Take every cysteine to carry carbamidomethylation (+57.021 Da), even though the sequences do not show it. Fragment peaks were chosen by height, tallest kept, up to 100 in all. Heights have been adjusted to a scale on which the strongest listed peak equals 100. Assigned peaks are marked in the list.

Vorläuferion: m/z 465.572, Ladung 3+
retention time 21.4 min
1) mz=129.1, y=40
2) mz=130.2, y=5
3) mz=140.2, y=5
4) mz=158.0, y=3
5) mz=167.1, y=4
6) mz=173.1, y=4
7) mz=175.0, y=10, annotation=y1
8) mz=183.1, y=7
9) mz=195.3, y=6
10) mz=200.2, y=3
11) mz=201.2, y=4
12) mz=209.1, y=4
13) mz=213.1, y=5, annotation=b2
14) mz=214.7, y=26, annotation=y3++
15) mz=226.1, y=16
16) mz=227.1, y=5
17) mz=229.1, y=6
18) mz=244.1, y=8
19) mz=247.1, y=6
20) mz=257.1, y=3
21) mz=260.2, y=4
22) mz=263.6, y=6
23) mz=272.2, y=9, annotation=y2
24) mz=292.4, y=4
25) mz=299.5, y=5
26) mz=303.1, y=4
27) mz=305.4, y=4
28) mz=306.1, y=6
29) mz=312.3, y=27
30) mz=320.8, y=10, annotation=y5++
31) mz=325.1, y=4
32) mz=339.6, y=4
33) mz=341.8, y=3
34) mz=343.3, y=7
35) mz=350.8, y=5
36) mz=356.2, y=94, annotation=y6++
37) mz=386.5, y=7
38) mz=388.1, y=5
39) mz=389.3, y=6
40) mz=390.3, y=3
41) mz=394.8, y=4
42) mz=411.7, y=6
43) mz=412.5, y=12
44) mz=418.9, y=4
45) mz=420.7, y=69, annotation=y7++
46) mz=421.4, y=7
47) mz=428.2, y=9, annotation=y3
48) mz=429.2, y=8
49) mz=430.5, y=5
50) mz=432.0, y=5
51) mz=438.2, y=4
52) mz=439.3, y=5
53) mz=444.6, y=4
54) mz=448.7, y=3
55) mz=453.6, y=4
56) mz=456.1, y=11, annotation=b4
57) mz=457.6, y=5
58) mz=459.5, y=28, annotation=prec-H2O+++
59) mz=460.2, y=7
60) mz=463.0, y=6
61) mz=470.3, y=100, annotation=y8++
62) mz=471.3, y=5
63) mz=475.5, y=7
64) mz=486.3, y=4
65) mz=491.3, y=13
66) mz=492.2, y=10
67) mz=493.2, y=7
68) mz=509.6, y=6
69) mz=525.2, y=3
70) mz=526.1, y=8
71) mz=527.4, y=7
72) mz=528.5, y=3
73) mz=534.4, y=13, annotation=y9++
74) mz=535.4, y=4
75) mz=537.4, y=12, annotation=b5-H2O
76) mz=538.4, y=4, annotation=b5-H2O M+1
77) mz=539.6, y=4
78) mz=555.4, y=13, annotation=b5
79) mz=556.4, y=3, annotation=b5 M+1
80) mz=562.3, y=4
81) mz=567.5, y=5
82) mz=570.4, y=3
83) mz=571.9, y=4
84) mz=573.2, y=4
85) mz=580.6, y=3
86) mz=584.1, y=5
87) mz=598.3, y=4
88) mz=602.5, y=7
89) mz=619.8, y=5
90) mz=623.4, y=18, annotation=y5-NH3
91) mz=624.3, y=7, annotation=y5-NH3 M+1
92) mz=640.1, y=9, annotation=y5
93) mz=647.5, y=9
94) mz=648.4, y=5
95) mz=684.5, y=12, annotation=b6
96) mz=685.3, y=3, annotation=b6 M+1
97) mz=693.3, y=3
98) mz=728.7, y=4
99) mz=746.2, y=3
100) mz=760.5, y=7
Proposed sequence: (-17.03)-QTDKVEAPDRPR
Estimated probability: 0.99
PTMs: cyclisation to pyroglutamate on the N-terminus | Calculated monoisotopic mass: 1393.6950 Da | Share of listed intensity explained: 50% | Bond coverage: 9 of 11 | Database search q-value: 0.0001 | From protein: Uncharacterized protein (KEC54_26920, A0A2N9AIA9) | Protein positions: 6-17 | Organism: Methylorubrum extorquens | Measured neutral mass: 1393.694 Da | Order not fixed by the main ion series: Q1-T2, P8-D9

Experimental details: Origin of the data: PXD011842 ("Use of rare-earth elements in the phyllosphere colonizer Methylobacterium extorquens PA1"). The sample was obtained from Methylorubrum extorquens PA1. Conditions of this sample: strain: PA1; material: bacterial cells; setting: in planta (Arabidopsis thaliana phyllosphere). The proteins were cleaved with trypsin. Spectra from Orbitrap Fusion, fragmentation method HCD. Fragment tolerance: 0.5 m/z.